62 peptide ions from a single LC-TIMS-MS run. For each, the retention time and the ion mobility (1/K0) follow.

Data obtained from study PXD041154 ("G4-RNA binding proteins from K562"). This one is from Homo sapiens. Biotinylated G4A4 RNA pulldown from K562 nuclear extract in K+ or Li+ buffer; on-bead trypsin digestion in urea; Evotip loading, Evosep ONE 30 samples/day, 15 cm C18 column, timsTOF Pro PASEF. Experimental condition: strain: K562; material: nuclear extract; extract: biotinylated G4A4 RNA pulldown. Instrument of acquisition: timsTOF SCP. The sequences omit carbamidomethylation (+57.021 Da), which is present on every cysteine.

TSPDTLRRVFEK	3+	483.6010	19.4	0.754
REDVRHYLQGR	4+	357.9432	14.1	0.687
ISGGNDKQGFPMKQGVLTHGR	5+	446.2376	15.3	0.766
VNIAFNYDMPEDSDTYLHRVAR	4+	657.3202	29.4	0.892
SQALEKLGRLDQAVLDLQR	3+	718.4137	31.7	0.904
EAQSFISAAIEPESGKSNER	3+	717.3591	24.5	0.933
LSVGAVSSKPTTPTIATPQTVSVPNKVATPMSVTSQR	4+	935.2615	25.5	1.161
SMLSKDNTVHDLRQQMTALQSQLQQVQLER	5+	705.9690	36.0	0.898
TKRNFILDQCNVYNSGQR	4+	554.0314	19.2	0.822
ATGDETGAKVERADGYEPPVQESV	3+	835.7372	19.5	0.908
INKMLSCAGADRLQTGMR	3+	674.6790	18.6	0.937
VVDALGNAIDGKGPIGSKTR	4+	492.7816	20.3	0.833
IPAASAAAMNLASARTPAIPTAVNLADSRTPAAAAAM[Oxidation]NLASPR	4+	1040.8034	32.9	1.246
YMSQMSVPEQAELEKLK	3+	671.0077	27.1	0.927
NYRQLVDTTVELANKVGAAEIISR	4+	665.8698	41.5	0.913
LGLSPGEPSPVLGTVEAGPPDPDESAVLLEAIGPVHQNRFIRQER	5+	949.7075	38.0	1.113
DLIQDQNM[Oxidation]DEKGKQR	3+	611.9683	10.2	0.841
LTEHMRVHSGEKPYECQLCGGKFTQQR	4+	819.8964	15.3	0.996
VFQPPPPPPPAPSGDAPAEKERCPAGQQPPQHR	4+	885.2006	15.7	1.074
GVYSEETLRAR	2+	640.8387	15.0	0.950
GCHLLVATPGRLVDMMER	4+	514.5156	30.4	0.820
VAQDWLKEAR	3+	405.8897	20.0	0.733
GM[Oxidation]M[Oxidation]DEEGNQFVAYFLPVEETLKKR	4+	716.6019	39.1	0.892
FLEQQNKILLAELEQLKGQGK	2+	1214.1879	34.8	1.296
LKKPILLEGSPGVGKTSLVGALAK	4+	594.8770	24.7	0.924
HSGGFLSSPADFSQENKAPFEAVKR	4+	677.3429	24.4	0.931
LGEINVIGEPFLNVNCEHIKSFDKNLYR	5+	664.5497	33.7	0.909
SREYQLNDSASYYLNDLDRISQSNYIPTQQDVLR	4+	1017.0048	37.8	0.949
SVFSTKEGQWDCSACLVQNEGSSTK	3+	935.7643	25.3	1.103
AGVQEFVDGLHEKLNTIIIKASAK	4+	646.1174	41.5	0.863
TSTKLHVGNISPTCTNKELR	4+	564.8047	14.9	0.889
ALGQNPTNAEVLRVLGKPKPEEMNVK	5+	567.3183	24.3	0.880
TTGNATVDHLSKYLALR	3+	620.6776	28.5	0.874
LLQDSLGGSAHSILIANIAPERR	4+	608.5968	29.5	0.899
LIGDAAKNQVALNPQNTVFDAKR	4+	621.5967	23.5	0.876
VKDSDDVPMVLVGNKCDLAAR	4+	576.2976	23.8	0.853
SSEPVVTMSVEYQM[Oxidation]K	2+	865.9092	23.4	1.051
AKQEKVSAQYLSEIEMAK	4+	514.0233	22.9	0.796
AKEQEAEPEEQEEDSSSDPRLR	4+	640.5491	12.4	0.872
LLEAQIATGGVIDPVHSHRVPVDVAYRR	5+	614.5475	24.5	0.930
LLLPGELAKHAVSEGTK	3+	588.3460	24.1	0.871
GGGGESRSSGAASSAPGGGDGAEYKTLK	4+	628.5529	12.1	0.908
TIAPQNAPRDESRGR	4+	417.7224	8.3	0.728
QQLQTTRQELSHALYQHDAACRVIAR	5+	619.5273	21.5	0.836
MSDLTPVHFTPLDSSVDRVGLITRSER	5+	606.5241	30.6	0.897
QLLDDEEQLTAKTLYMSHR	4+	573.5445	29.3	0.829
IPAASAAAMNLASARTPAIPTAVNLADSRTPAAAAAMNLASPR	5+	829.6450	35.2	1.101
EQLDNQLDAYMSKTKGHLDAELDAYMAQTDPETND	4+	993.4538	40.0	1.019
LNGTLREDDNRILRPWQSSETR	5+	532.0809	21.6	0.843
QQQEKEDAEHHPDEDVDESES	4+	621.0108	9.3	0.826
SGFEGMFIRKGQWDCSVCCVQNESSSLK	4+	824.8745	30.3	0.855
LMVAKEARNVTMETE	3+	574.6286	18.7	0.786
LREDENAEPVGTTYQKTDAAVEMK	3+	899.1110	17.6	0.987
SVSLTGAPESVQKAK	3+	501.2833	15.1	0.811
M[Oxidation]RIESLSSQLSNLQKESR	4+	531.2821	23.1	0.827
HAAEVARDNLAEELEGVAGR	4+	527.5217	27.1	0.833
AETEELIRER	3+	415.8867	15.1	0.728
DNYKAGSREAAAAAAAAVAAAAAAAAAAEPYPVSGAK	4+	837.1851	40.9	1.131
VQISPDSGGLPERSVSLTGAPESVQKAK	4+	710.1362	22.0	1.008
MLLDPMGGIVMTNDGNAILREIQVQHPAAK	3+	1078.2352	41.2	1.242
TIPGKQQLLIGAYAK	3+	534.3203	23.0	0.828
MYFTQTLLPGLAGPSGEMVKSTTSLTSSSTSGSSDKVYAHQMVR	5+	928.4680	34.0	1.135